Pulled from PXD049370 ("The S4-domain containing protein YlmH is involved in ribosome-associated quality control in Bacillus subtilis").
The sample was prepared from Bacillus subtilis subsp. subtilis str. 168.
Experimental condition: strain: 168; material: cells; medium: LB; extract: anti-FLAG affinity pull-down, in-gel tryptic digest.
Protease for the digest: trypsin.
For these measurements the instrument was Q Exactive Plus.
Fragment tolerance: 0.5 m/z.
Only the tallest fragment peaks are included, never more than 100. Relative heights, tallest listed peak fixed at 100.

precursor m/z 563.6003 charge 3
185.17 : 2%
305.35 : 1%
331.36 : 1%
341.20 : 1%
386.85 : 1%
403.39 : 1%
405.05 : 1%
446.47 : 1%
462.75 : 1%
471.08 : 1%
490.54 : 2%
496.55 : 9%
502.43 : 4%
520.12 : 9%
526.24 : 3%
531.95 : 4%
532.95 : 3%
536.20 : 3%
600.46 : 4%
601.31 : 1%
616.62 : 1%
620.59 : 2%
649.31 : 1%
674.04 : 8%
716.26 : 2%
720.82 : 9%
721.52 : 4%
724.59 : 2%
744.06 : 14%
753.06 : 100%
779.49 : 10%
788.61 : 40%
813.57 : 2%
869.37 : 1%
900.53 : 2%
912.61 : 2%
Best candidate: IAGTM(ox)YMDEIKDASK, 0.80; else IAGTMYM(ox)DEIKDASK, 0.20
The peaks do not settle the modification site.
Protein match: Methyl-accepting chemotaxis protein McpB (mcpB, P39215) | Residues: 264-278 | Protein's organism: Bacillus subtilis
Annotated peaks (best match):
- 600.46: y10++
- 674.04: y11++
- 724.59: y12++
- 753.06: y13++
- 502.43: y13+++
- 788.61: y14++
- 526.24: y14+++
- 744.06: y13-H2O++
- 779.49: y14-H2O++
- 520.12: y14-H2O+++
- 496.55: y13-H2O+++ or y13-NH3+++